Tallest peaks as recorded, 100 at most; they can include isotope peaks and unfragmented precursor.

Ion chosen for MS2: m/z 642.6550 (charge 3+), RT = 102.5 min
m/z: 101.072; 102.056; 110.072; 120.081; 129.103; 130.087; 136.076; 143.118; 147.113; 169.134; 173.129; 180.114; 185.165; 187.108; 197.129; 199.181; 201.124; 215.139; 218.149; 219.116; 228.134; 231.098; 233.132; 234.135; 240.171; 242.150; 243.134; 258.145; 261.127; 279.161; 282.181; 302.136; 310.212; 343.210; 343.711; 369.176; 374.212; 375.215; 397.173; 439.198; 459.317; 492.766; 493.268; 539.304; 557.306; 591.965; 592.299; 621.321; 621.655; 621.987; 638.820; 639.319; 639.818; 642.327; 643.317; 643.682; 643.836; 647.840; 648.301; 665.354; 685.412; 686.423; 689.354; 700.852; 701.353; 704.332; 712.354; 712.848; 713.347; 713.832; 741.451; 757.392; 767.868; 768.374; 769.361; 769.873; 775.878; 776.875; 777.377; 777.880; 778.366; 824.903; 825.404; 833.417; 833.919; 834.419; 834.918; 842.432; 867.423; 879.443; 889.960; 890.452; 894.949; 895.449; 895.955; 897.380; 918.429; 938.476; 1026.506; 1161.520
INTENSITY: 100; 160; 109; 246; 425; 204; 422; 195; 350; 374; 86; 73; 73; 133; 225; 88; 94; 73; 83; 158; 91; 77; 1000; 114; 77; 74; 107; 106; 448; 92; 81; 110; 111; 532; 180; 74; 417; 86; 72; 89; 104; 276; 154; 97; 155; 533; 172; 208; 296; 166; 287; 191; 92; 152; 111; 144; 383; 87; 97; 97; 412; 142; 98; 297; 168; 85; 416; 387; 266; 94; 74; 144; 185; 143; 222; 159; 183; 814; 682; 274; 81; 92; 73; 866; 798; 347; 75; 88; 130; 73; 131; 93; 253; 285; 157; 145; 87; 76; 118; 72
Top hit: M[+15.9949]LIEFYESPDPERRK (very strong)
Calculated mass: 1924.9353 Da
Error: +4.1 ppm
Share of listed intensity explained: 60%
Bond coverage: 9 of 14
Protein's organism: Homo sapiens
Observed mass: 1924.943 Da
Order taken from the database: Y6-E7, S8-D10, P11-E12
Peak labels: 102.056: Imm-E | 120.081: Imm-F | 129.103: y(1)-18 | 130.087: y(1)-17 | 136.076: Imm-Y | 147.113: y(1) | 197.129: b(2)-64 | 215.139: int IE-28 | 233.132: a(2) | 234.135: a(2) isotope | 243.134: int IE | 261.127: b(2) | 310.212: b(3)-64 | 343.210: y(5)^2+ | 343.711: y(5)^2+ isotope | 374.212: b(3) | 375.215: b(3) isotope | 397.173: int SPDP | 459.317: y(3) | 492.766: y(8)^2+ | 493.268: y(8)^2+ isotope | 539.304: int PERR | 621.321: precursor-64^3+ | 621.655: precursor-64^3+ isotope | 621.987: precursor-64^3+ 2nd isotope | 638.820: y(10)^2+ | 639.319: y(10)^2+ isotope | 639.818: y(10)^2+ 2nd isotope | 685.412: y(5) | 712.354: y(11)^2+ | 767.868: y(12)-18^2+ | 768.374: y(12)-18^2+ isotope | 776.875: y(12)^2+ | 777.377: y(12)^2+ isotope | 777.880: y(12)^2+ 2nd isotope | 824.903: y(13)-17^2+ | 825.404: y(13)-17^2+ isotope | 833.417: y(13)^2+ | 833.919: y(13)^2+ isotope | 834.419: y(13)^2+ 2nd isotope | 834.918: y(13)^2+ 3rd isotope | 889.960: y(14)^2+

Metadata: Species: Homo sapiens. The sample: material: colorectal tissue, microdissected cells (FFPE); clinical group: cancer. The digest was prepared with trypsin. The technique used to fragment the peptides was HCD.